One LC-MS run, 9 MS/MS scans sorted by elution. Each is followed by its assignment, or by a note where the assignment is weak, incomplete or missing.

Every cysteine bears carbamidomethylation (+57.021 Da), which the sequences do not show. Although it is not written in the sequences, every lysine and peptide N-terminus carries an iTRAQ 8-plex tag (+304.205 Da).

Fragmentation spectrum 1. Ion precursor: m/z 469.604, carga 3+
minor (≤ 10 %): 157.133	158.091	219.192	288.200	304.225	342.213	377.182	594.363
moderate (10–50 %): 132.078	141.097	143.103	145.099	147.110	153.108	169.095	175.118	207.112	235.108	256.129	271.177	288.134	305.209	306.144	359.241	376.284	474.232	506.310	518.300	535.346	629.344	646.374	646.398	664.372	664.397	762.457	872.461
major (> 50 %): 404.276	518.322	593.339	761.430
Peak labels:
175.118,y1 +R
288.200,y2 +I
359.241,y3 +A
506.310,y4 +F
593.339,y5 +S
664.372,y6 +A
761.430,y7 +P
404.276,b1 +V
518.322,b2 +N
646.374,b3 +Q
158.091,y1-NH3
271.177,y2-NH3
342.213,y3-NH3
872.461,y8-NH3
629.344,b3-NH3
376.284,a1
169.095,PA internal
207.112,SF-CO internal
235.108,SF internal
256.129,PAS internal
288.134,ASF-H2O internal
306.144,ASF internal
377.182,ASFA internal
474.232,PASFA internal
305.209,intact tag
First choice: VNQPASFAIR [almost certain]
Taxon: Mus musculus

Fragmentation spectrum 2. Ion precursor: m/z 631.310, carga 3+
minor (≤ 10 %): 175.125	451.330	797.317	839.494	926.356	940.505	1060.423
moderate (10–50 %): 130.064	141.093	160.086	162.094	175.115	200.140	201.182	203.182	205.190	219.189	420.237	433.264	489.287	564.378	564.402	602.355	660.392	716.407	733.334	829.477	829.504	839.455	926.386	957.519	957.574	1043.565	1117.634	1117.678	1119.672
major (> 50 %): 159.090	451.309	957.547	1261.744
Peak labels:
564.402,y2 +IK
420.237,b1 +D
797.317,b4 +M[+15.9949]DD
926.386,b5 +E
733.334,b4-CH4SO
159.090,W immonium
First choice: DM[+15.9949]DDEESWIK [highly likely]
Taxon: Mus musculus

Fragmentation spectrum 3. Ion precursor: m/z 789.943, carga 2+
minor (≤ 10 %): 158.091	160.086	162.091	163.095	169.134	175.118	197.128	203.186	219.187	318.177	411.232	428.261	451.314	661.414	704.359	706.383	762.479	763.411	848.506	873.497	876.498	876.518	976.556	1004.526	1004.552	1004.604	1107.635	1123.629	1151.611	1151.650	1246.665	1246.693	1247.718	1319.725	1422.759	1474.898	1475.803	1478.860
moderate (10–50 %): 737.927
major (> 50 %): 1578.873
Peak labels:
175.118,y1 +R
428.261,y4 +PVG
873.497,y8
876.518,b6
1151.650,b8 +QF
158.091,y1-NH3
411.232,y4-NH3
First choice: SSRAGLQFPVGR [highly likely]

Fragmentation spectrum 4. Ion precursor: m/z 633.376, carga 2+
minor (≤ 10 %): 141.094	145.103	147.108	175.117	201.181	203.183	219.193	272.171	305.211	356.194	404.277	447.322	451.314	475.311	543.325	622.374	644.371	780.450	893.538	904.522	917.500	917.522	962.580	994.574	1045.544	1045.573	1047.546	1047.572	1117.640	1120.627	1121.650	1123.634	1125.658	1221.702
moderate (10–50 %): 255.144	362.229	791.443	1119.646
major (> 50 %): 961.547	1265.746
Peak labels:
175.117,y1 +R
272.171,y2 +P
543.325,y5 +GLT
644.371,y6 +T
791.443,y7 +F
904.522,y8 +L
362.229,b1 +G
475.311,b2 +L
780.450,b5 +FTG
893.538,b6 +L
994.574,b7 +T
255.144,y2-NH3
356.194,y3-NH3
447.322,a2
1265.746,p
305.211,intact tag
First choice: GLFTGLTPR [almost certain]
Taxon: Mus musculus

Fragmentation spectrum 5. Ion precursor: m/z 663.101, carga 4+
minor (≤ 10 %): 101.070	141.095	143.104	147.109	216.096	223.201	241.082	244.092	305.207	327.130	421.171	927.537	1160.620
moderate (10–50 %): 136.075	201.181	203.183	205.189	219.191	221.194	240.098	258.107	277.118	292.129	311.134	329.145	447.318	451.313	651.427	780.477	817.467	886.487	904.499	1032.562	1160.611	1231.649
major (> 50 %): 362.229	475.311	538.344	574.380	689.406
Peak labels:
451.313,y1 +K
538.344,y2 +S
651.427,y3 +I
780.477,y4 +E
927.537,y5 +F
362.229,b1 +G
475.311,b2 +I
574.380,b3 +V
689.406,b4 +D
817.467,b5 +Q
904.499,b6 +S
1032.562,b7 +Q
1160.620,b8 +Q
1231.649,b9 +A
886.487,b6-H2O
447.318,a2
216.096,QS internal
240.098,QE-H2O internal
244.092,DQ internal
258.107,QE internal
277.118,FE internal
292.129,YQ internal
311.134,QEA-H2O internal
329.145,QEA internal
421.171,YQE internal
101.070,Q immonium
136.075,Y immonium
305.207,intact tag
First choice: GIVDQSQQAYQEAFEISK [almost certain]
Taxon: Mus musculus

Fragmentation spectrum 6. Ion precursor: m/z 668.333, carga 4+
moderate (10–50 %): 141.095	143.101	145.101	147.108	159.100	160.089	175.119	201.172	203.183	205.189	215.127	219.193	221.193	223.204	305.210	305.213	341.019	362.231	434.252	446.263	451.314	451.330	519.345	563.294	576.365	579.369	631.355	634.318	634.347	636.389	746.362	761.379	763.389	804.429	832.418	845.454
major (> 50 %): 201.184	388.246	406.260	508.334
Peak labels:
175.119,y1 +R
631.355,y6
845.454,y8 +VD
746.362,y20^3
434.252,b1 +E
563.294,b2 +E
634.347,b3 +A
763.389,b4 +E
215.127,y4-NH3^2
406.260,a1
305.213,intact tag
First choice: EEAESTLQSFRQDVDNASLAR [highly likely]
Taxon: Mus musculus

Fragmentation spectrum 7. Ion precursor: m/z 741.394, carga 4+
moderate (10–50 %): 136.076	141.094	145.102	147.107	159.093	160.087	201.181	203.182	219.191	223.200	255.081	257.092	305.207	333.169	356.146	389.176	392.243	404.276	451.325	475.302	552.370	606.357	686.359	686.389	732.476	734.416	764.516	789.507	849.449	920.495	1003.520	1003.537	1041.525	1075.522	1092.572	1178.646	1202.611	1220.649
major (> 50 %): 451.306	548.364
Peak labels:
451.325,y1 +K
548.364,y2 +P
404.276,b1 +V
606.357,b3 +AM
734.416,b4 +Q
849.449,b5 +D
920.495,b6 +A
1092.572,b8 +TA
1220.649,b9 +Q
1003.520,b7-H2O
1075.522,b8-NH3
1202.611,b9-H2O
First choice: VAMQDATAQMAM[+15.9949]LQFISSGLPK [about even] / VAMQDATAQM[+15.9949]AMLQFISSGLPK [about even]
Localization is not certain.
Taxon: Mus musculus

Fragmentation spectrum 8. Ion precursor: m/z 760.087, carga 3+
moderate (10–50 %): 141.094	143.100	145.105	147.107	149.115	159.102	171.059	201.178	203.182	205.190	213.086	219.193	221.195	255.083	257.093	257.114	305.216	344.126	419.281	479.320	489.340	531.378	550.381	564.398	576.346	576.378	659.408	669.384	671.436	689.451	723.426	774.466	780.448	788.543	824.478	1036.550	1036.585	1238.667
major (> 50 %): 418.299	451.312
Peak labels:
451.312,y1 +K
550.381,y2 +V
723.426,b4
824.478,b5 +T
1036.550,b7 +PD
344.126,PDM internal
First choice: TGLFTPDMAFETIVK [highly likely]
Taxon: Mus musculus

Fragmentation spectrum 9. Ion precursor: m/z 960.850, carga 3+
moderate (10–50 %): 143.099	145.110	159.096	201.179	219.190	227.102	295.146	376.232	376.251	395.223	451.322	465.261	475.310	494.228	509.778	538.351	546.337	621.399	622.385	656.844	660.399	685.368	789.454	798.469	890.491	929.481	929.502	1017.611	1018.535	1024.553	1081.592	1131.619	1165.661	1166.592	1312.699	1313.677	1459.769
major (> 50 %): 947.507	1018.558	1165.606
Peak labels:
451.322,y1 +K
538.351,y2 +S
798.469,y4 +IM[+15.9949]
1024.553,y6 +PE
1081.592,y7 +G
376.251,b1 +A
475.310,b2 +V
660.399,b4 +AN
789.454,b5 +E
890.491,b6 +T
947.507,b7 +G
1018.558,b8 +A
1165.606,b9 +F
1312.699,b10 +F
1459.769,b11 +F
929.502,b7-H2O
227.102,PE internal
295.146,FF internal
First choice: AVANETGAFFFLINGPEIM[+15.9949]SK [almost certain]
Taxon: Mus musculus

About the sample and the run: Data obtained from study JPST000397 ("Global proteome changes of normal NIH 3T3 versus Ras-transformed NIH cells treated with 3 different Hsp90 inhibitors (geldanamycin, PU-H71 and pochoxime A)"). Sample from Mus musculus. Sample details: material: cultured fibroblast cells; time: 24 h treatment; medium: DMEM with 10% fetal bovine serum; mixed in run: normal NIH-3T3 and Ras-transformed NIH-3T3 cells treated with vehicle (DMSO), geldanamycin, PU-H71 or pochoxime A. Protein digestion was performed with trypsin. The experiment used TripleTOF 5600 as its mass spectrometer.